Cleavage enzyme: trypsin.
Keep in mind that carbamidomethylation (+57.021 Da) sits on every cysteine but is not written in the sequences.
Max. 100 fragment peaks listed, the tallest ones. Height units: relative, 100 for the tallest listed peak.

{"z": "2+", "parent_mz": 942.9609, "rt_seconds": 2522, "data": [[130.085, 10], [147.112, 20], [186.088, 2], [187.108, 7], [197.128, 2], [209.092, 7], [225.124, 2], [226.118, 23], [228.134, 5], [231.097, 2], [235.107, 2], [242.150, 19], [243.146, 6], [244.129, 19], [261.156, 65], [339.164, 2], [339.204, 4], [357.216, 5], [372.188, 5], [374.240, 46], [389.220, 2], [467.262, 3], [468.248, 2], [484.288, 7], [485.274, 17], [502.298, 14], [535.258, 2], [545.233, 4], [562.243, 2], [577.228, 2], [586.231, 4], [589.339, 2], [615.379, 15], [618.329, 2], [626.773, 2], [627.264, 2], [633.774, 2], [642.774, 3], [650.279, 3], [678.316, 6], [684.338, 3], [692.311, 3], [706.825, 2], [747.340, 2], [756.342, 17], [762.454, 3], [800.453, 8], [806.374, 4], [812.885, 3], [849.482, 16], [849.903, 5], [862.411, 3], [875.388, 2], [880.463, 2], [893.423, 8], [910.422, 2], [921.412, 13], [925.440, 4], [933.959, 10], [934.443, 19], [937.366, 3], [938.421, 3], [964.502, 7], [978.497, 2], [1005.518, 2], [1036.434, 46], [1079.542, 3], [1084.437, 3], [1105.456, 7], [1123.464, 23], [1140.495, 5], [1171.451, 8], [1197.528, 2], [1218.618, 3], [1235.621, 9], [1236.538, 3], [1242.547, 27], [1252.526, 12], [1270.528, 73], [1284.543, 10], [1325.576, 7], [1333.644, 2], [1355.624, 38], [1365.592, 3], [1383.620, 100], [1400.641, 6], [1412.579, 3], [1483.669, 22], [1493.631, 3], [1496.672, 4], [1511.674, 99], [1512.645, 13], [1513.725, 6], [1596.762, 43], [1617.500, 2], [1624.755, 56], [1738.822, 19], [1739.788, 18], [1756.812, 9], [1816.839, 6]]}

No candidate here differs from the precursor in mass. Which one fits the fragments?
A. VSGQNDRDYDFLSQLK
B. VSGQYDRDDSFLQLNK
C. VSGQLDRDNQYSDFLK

Answer: B

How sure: very strong
What each peak is: 147.112 (y(1)) | 261.156 (y(2)) | 374.240 (y(3)) | 502.298 (y(4)) | 615.379 (y(5)) | 762.454 (y(6)) | 849.482 (y(7)) | 964.502 (y(8)) | 1079.542 (y(9)) | 1235.621 (y(10)) | 618.329 (y(10) 2+) | 1513.725 (y(12)) | 849.903 (y(14) 2+) | 893.423 (y(15) 2+) | 187.108 (b(2)) | 244.129 (b(3)) | 372.188 (b(4)) | 535.258 (b(5)) | 650.279 (b(6)) | 806.374 (b(7)) | 921.412 (b(8)) | 1036.434 (b(9)) | 1123.464 (b(10)) | 562.243 (b(10) 2+) | 1270.528 (b(11)) | 1383.620 (b(12)) | 692.311 (b(12) 2+) | 1511.674 (b(13)) | 756.342 (b(13) 2+) | 1624.755 (b(14)) | 812.885 (b(14) 2+) | 1738.822 (b(15)) | 130.085 (y(1)-NH3) | 243.146 (y(2)-H2O) | 357.216 (y(3)-NH3) | 484.288 (y(4)-H2O) | 485.274 (y(4)-NH3) | 1218.618 (y(10)-NH3) | 1333.644 (y(11)-NH3) | 226.118 (b(3)-H2O) | 1105.456 (b(10)-H2O) | 1252.526 (b(11)-H2O) | 626.773 (b(11)-H2O 2+) | 627.264 (b(11)-NH3 2+) | 1365.592 (b(12)-H2O) | 747.340 (b(13)-H2O 2+) | 1355.624 (a(12)) | 1596.762 (a(14)) | 933.959 (prec-H2O 2+) | 934.443 (prec-NH3 2+) | 186.088 (internal GQ) | 228.134 (internal LN) | 235.107 (internal SF) | 242.150 (internal LQ) | 389.220 (internal FLQ)